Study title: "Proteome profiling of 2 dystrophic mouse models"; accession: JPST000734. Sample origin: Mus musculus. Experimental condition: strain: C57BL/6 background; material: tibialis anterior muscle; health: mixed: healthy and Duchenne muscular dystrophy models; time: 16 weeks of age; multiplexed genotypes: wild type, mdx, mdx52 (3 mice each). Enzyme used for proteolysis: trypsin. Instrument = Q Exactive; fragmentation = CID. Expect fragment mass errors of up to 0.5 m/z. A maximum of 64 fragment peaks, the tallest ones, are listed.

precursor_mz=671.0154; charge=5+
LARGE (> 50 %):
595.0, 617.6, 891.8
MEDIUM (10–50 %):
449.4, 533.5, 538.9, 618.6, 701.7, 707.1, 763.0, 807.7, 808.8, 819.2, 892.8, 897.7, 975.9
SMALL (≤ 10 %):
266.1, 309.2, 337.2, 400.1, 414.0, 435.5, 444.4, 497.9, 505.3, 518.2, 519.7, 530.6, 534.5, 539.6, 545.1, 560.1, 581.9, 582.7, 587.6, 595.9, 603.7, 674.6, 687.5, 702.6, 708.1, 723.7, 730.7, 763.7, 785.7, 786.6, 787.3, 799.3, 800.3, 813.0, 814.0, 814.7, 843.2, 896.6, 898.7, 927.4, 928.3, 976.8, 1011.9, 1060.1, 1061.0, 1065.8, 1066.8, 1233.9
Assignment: [TMT6plex]-K[TMT6plex]PAAAPAPAPAPAPAPAK[TMT6plex]PK[TMT6plex]EEK[TMT6plex]
Confidence in the match: 0.99
Modified residues: a TMT 6/10/11-plex tag on the N-terminus, a TMT 6/10/11-plex tag on K1, a TMT 6/10/11-plex tag on K18, a TMT 6/10/11-plex tag on K20 and a TMT 6/10/11-plex tag on K23
Molecular formula: C141[13C]20H265N32[15N]5O38
Monoisotopic mass: 3350.0464 Da
Mass error: -1.7 ppm
Intensity explained: 61%
Bonds covered: 12 of 22
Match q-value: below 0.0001
From protein: Myosin light chain 1/3, skeletal muscle isoform (Myl1, P05977)
Order not fixed by the main ion series: P2-A4, P10-A11, P14-A15, P16-E21, E22-K23
Peak identities: {"414.0": "b4 2+", "449.4": "b5 2+", "497.9": "b6 2+", "505.3": "y2", "533.5": "b7 2+", "581.9": "b8 2+", "587.6": "b1", "617.6": "b9 2+", "701.7": "b11 2+", "707.1": "y14 3+", "763.0": "y16 3+", "785.7": "b13 2+", "807.7": "y8 2+", "819.2": "y18 3+", "891.8": "y10 2+", "897.7": "b5", "898.7": "b5 isotope", "927.4": "y11 2+", "975.9": "y12 2+", "1065.8": "b7", "1066.8": "b7 isotope", "1233.9": "b9"}